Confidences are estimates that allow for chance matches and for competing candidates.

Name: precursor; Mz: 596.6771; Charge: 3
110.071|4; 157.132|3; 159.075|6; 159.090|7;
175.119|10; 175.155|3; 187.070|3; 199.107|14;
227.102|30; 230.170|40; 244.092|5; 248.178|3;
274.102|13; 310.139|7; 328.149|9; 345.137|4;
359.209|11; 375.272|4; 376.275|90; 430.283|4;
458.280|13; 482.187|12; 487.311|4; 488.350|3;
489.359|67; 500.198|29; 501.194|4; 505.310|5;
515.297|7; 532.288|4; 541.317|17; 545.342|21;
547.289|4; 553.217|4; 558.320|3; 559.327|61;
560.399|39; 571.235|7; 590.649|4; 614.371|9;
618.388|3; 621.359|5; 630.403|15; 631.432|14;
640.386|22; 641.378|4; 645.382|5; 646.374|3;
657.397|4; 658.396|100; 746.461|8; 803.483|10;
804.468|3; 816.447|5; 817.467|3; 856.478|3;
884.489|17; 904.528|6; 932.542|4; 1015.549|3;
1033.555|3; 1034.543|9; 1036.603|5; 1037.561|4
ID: [TMT6plex]-EVTVPETGDAAIK[TMT6plex]
Chance of being right: 99%
Modified residues: a TMT 6/10/11-plex tag on the N-terminus and a TMT 6/10/11-plex tag on K13 | Formula: C73[13C]8H136N16[15N]2O26 | Mass error: +0.7 ppm | Matched intensity: 78% | Organism: Gallus gallus | Measured neutral mass: 1787.009 Da | Order not fixed by the main ion series: P5-E6
Explained peaks:
110.071|4 [?]; 157.132|3 [?]; 159.075|6 [TG internal]; 159.090|7 [?];
175.119|10 [?]; 175.155|3 [?]; 187.070|3 [DA internal]; 199.107|14 [PE-CO internal];
227.102|30 [PE internal]; 230.170|40 [tag ion]; 244.092|5 [GDA internal]; 248.178|3 [?];
274.102|13 [TGD internal]; 310.139|7 [PET-H2O internal]; 328.149|9 [PET internal]; 345.137|4 [TGDA internal];
359.209|11 [b1+]; 375.272|4 [?]; 376.275|90 [y1+]; 430.283|4 [a2+];
458.280|13 [b2+]; 482.187|12 [?]; 487.311|4 [?]; 488.350|3 [?];
489.359|67 [y2+]; 500.198|29 [PETGD internal]; 501.194|4 [?]; 505.310|5 [?];
515.297|7 [?]; 532.288|4 [?]; 541.317|17 [b3-H2O+]; 545.342|21 [?];
547.289|4 [?]; 553.217|4 [?]; 558.320|3 [?]; 559.327|61 [b3+];
560.399|39 [y3+]; 571.235|7 [PETGDA internal]; 590.649|4 [?]; 614.371|9 [?];
618.388|3 [?]; 621.359|5 [?]; 630.403|15 [a4+]; 631.432|14 [y4+];
640.386|22 [b4-H2O+]; 641.378|4 [?]; 645.382|5 [?]; 646.374|3 [?];
657.397|4 [?]; 658.396|100 [b4+]; 746.461|8 [y5+]; 803.483|10 [y6+];
804.468|3 [?]; 816.447|5 [?]; 817.467|3 [?]; 856.478|3 [?];
884.489|17 [b6+]; 904.528|6 [y7+]; 932.542|4 [?]; 1015.549|3 [?];
1033.555|3 [?]; 1034.543|9 [?]; 1036.603|5 [?]; 1037.561|4 [?]

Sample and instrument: The sample originates from Gallus gallus. Conditions of this sample: strain: specific-pathogen-free chicken; material: bursa of Fabricius; fraction: 5. The digesting enzyme was trypsin. Peptides were fragmented with HCD and the spectra were recorded on Q Exactive Plus.